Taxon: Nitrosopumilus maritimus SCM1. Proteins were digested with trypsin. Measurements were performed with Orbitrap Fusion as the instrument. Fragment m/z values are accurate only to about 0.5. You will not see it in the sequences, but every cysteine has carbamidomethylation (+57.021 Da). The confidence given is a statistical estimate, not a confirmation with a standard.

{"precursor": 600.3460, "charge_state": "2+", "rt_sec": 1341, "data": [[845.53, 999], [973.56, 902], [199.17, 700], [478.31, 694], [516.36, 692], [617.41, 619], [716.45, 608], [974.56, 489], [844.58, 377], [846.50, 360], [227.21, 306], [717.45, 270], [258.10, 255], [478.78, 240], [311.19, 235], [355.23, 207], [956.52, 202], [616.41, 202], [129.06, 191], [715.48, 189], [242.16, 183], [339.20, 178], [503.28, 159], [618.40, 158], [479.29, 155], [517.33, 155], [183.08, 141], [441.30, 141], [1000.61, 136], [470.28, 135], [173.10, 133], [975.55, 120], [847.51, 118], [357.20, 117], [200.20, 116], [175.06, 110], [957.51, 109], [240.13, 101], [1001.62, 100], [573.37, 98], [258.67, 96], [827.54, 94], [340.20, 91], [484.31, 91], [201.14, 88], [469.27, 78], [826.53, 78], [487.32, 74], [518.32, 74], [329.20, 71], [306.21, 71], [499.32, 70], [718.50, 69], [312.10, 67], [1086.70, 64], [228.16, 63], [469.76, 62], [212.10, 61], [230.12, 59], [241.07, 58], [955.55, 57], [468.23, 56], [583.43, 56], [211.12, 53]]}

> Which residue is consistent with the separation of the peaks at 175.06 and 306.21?
Subtraction gives 131.15, which matches the residue mass of methionine (M) (131.04).

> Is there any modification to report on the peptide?
No, none.

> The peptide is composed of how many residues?
Length: 10 residues.

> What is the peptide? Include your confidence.
IIQEVTPIMR
Match confidence: high, 99%
Runners-up: none close

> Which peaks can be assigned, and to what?
y1 = 175.06; y2 = 306.21; y4 = 516.36; y5 = 617.41; y6 = 716.45; y7 = 845.53; y8 = 973.56; y8^2+ = 487.32; y9 = 1086.70; b2 = 227.21; b3 = 355.23; b4 = 484.31; b5 = 583.43; y4-17 = 499.32; y8-18 = 955.55; y8-17 = 956.52; y8-18^2+ = 478.31; a2 = 199.17; y4 isotope = 517.33; y5 isotope = 618.40; y6 isotope = 717.45; y7 isotope = 846.50; y8-17 isotope = 957.51; y8 isotope = 974.56

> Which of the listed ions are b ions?
b2, b3, b4 and b5.